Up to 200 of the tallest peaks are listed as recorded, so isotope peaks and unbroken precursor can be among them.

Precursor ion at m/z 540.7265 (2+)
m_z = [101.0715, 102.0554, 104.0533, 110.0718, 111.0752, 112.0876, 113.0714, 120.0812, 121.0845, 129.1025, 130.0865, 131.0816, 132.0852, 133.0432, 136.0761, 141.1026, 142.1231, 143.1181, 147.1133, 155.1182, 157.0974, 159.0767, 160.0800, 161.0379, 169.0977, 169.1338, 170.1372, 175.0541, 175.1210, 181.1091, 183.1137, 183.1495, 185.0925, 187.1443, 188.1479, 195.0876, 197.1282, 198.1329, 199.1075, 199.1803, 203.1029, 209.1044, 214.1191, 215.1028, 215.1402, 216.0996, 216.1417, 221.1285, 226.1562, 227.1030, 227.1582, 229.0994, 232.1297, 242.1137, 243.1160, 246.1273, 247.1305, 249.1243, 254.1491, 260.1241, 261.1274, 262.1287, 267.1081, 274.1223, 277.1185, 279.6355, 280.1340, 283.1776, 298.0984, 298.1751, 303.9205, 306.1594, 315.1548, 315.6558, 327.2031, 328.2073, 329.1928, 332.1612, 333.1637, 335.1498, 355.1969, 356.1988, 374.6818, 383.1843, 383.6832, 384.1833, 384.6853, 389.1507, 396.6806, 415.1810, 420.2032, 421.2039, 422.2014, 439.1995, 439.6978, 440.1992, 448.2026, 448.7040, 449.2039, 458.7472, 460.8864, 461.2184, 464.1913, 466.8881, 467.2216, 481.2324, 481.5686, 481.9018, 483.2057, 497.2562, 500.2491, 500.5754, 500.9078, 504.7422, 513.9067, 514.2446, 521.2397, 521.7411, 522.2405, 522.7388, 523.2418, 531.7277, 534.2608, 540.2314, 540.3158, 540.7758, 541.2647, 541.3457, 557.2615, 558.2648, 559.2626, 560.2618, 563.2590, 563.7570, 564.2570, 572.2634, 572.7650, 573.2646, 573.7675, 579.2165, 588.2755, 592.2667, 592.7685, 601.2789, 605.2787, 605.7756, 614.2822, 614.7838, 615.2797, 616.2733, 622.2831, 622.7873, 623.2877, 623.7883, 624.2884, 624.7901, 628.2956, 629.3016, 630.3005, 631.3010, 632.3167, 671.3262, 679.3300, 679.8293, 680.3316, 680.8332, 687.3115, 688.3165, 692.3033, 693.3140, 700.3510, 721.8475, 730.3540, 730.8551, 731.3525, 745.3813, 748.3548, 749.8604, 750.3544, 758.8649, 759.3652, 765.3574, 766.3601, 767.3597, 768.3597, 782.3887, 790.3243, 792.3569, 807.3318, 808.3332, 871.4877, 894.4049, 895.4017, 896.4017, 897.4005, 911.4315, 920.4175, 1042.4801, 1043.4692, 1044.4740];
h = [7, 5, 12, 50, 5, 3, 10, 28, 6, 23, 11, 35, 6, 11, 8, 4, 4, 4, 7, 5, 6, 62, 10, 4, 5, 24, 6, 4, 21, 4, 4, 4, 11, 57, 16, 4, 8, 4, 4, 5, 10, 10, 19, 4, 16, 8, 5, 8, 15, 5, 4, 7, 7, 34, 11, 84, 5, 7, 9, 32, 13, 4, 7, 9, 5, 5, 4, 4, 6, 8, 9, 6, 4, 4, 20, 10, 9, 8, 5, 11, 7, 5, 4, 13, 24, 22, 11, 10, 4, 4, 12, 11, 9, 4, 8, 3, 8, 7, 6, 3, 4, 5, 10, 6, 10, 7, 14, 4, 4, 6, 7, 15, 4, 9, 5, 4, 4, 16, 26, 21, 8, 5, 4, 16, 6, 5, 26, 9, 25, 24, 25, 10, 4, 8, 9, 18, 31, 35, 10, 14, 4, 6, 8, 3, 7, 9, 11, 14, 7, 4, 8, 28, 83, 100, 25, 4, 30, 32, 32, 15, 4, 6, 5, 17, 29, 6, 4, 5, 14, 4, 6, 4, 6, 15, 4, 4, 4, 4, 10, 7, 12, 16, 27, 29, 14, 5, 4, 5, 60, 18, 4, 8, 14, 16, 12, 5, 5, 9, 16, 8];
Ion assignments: y1 +R at 175.1210; y2 +C[+57.0215] at 335.1498; y3 +E at 464.1913; y4 +D at 579.2165; y5 +I at 692.3033; y6 +D at 807.3318; y7 +I at 920.4175; b2 +C[+57.0215]I at 274.1223; b3 +D at 389.1507; a1 at 133.0432; a2 at 246.1273; precursor-H2O 2+ at 531.7277; immonium E at 102.0554; immonium R-NH3 at 112.0876; a2 isotope at 247.1305; y6 isotope at 808.3332
Peptide call: C[+57.0215]IDIDEC[+57.0215]R, 45%; or C[+57.0215]LDIDEC[+57.0215]R, 45%
Probable second peptide in the scan: TGTITTFEHAHNMR, 3+, precursor 539.26. Ions: b2 at 159.0767; b3 at 260.1241; y2 at 306.1594; y3 at 420.2032; y4 at 557.2615; y5 at 628.2956; y6 at 765.3574; y7 at 894.4049

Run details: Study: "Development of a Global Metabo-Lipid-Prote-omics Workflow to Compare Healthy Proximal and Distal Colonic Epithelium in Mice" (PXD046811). Taxonomy: Mus musculus. Experimental condition: genotype: wild type; health: healthy. Protein digestion was performed with trypsin. Fragment spectra were generated by HCD and measured on Q Exactive HF-X.